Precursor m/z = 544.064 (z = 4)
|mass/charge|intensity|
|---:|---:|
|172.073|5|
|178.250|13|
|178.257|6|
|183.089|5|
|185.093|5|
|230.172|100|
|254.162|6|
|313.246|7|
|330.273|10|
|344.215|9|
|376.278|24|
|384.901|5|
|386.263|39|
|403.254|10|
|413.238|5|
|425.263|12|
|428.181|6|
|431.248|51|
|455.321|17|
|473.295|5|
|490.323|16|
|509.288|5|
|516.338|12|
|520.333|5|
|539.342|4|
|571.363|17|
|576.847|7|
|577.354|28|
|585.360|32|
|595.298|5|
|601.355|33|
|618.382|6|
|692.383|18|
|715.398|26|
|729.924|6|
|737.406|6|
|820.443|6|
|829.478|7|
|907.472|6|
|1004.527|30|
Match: [+229.1629]-NSIGNPK[+229.1629]PSQDSNK[+229.1629] 85%; or [+229.1629]-NGISNPK[+229.1629]PSQDSNK[+229.1629] 10%
Mods: a TMT 6/10/11-plex tag on the N-terminus, a TMT 6/10/11-plex tag on K7 and a TMT 6/10/11-plex tag on K14 | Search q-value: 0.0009 | Species: Desulfitobacterium hafniense | Neutral mass: 2172.227 Da | Stretches of unproven order: I3-G4, P6-K7
Explained peaks (best match):
172.073	internal-GN
185.093	internal-PS
230.172	tag ion
344.215	b1
376.278	y1
403.254	a2
413.238	b2-18
428.181	internal-PSQD
431.248	b2
455.321	internal-PK[+229.1629]
473.295	y2-17
490.323	y2
516.338	a3
576.847	b7-17(2+)
577.354	y3
585.360	b7(2+)
601.355	b4
692.383	y4
715.398	b5
729.924	y9(2+)
820.443	y5
907.472	y6
1004.527	y7

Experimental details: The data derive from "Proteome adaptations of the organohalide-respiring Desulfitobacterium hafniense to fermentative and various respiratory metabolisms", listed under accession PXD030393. The sample under study is from Desulfitobacterium hafniense DCB-2. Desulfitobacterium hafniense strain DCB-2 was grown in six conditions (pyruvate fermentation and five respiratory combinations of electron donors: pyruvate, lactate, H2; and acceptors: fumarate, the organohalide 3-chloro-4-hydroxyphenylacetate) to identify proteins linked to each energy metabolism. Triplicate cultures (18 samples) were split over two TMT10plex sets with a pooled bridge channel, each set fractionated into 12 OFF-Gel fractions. The sample: strain: DCB-2; material: cells; extract: OFF-Gel peptide fraction; fraction: 11. Protease for the digest: trypsin. Fragmentation was carried out by HCD, with Orbitrap Fusion Lumos as the instrument.